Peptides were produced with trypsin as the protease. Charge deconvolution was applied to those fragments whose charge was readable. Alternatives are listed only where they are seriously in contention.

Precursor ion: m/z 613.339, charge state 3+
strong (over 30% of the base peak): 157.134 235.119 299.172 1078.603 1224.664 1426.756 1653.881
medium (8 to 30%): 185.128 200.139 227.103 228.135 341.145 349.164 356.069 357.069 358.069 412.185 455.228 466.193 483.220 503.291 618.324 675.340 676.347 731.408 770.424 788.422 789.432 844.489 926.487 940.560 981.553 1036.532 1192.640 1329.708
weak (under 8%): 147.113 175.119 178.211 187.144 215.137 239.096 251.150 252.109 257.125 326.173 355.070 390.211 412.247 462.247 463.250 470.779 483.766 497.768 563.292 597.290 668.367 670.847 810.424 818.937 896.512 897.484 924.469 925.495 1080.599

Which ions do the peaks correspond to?
175.119 is y1; 390.211 is y4; 503.291 is y5; 618.324 is y6; 731.408 is y7; 844.489 is y8; 981.553 is y9; 1078.603 is y10; 1192.640 is y11; 1329.708 is y12; 1426.756 is y13; 770.424 is y14++; 1653.881 is y15; 185.128 is b2; 299.172 is b3; 497.768 is b9++; 668.367 is b12++; 818.937 is y15-NH3++; 157.134 is a2; 200.139 is int. IN-CO; 228.135 is int. IN; 235.119 is int. PH; 251.150 is int. HL; 252.109 is int. HN; 349.164 is int. PHN; 462.247 is int. NLPH

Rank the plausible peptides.
AINLPHNPHLIDLAGSR (high)

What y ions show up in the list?
y1, y4, y5, y6, y7, y8, y9, y10, y11, y12, y13, y14 and y15.

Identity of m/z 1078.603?
m/z 1078.603 represents y10, namely the last 10 residues (PHLIDLAGSR), charge 1+.